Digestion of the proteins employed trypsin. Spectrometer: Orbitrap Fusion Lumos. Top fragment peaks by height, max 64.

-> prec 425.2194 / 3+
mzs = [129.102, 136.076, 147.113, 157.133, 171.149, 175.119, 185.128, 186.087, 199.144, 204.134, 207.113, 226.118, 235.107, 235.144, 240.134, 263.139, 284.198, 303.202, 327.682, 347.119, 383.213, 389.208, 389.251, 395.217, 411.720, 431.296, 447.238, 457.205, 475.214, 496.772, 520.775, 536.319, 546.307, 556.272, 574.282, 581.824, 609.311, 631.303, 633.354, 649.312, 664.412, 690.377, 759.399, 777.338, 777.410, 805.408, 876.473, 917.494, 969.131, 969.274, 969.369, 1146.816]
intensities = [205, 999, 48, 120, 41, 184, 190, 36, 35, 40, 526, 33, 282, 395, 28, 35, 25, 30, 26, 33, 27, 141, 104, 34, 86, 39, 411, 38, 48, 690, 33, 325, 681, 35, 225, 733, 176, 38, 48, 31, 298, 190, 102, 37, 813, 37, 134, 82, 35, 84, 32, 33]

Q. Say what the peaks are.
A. 129.102 [y1-18], 136.076 [imm(Y)], 147.113 [y1], 204.134 [y2], 207.113 [a2], 235.107 [b2], 303.202 [y3], 347.119 [int SGSD], 389.208 [y8(2+)], 431.296 [y4], 633.354 [y6], 690.377 [y7], 759.399 [y8-18], 777.410 [y8], 876.473 [y9]

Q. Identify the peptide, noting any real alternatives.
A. YAYVSGSDKVGK
Est. probability: 99%

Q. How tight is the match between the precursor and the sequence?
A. Theoretical m/z = 425.2189, thus error = +1.1 ppm.